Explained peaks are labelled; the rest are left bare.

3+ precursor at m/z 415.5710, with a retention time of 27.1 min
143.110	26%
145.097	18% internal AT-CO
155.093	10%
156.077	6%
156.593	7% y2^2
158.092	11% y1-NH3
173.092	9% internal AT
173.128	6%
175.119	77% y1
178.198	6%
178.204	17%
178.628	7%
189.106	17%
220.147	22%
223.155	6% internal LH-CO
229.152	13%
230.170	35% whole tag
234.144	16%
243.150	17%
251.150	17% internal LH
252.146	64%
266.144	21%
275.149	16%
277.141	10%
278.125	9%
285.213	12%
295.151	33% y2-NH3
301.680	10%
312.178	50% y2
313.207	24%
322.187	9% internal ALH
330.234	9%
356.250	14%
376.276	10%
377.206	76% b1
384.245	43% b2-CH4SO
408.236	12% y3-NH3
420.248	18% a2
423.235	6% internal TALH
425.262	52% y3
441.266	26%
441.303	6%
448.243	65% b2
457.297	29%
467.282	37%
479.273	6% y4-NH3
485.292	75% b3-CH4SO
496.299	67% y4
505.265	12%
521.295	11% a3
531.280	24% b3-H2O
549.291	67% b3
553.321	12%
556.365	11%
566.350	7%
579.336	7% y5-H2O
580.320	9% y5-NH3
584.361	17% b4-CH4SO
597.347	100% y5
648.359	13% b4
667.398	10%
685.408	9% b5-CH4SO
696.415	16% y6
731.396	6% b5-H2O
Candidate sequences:
1. [+229.1629]-M[+15.9949]ATVTALHR (99%)
Modifications: a TMT 6/10/11-plex tag on the N-terminus and oxidation on M1
Chemical formula: C50[13C]4H94N15[15N]O15S
Calculated mass: 1243.6910 Da
Precursor error: +0.2 ppm
Explained intensity: 66%
Bond coverage: 8 of 8
Taxon: Mus musculus
Precursor neutral mass: 1243.691 Da
Peptide ends: one end was not made by the enzyme
Residues the ladder does not order: none

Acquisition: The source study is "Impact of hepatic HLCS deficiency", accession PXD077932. The biological material was derived from Mus musculus. Recorded for this sample: run type: fraction series; material: liver; genotype: Hlcs floxed; time: 24 h fasted; tmt mix: eGFP-injected control and iCre-injected Hlcs liver knockout; fraction: 16. The digestion used trypsin. Measured on Orbitrap Fusion Lumos (HCD).